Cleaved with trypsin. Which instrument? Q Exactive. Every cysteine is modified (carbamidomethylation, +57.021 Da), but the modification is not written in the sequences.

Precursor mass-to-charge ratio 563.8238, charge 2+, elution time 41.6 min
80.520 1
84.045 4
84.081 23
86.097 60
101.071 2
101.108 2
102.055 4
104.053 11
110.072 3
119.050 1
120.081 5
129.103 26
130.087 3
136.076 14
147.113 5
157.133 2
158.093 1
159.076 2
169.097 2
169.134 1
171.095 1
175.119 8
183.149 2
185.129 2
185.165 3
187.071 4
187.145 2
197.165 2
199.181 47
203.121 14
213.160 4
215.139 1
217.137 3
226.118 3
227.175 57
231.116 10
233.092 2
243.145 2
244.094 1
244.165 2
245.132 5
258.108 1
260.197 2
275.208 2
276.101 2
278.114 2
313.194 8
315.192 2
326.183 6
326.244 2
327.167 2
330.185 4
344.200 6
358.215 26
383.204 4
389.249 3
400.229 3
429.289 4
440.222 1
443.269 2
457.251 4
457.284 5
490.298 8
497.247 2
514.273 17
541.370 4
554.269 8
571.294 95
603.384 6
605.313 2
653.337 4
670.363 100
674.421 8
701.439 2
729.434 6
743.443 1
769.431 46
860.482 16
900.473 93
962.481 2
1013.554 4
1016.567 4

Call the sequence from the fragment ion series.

Precursor (2+) at m/z 563.8238: neutral mass 1125.633 Da.

With water plus a proton (19.018) as the starting point, the y ladder from the C-terminus reads:
y1 175.119: +156.101 = R
y 400.229: +225.110 = a gap, perhaps P + Q
y 457.251: +57.022 = G
y 514.273: +57.022 = G
y 571.294: +57.021 = G
y 670.363: +99.069 = V
y 769.431: +99.068 = V
y 900.473: +131.042 = M
y 1013.554: +113.081 = L/I
Delta (MH+ - last y): 113.09 = L/I

Here is the b series, read from the N-terminus and starting from a proton (1.007):
b2 227.175: +226.168 = a mass that would fit L/I + L/I
b3 358.215: +131.040 = M
b4 457.284: +99.069 = V

These singly charged ions give only part of the sequence: LLMVVGGG{225.110}R. Each L may be isoleucine.

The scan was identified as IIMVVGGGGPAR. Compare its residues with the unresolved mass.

GPA accounts for the 225.110 gap (calc. 225.111).
Total: 1125.633 Da calculated, 1125.633 Da from the precursor.

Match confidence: almost certain, 99%
Identified fragments: 175.119 y1 | 400.229 y4 | 457.251 y5 | 514.273 y6 | 571.294 y7 | 670.363 y8 | 769.431 y9 | 900.473 y10 | 1013.554 y11 | 227.175 b2 | 358.215 b3 | 457.284 b4 | 158.093 y1-NH3 | 326.183 y3-NH3 | 383.204 y4-NH3 | 440.222 y5-NH3 | 497.247 y6-NH3 | 554.269 y7-NH3 | 653.337 y8-NH3 | 199.181 a2 | 429.289 a4 | 169.097 int(PA) | 203.121 int(MV-CO) | 217.137 int(IM-CO) | 226.118 int(GPA) | 231.116 int(MV) | 245.132 int(IM) | 330.185 int(MVV) | 344.200 int(IMV) | 443.269 int(IMVV) | 86.097 imm. L/I | 104.053 imm. M
Apparently also in the isolation window: KIVLSMGVGEALTNKK, charge 3, m/z 563.33; its peaks: 147.113 y1 | 275.208 y2 | 389.249 y3 | 490.298 y4 | 541.370 b5 | 603.384 y5 | 674.421 y6 | 729.434 b7 | 860.482 y8 | 1016.567 y10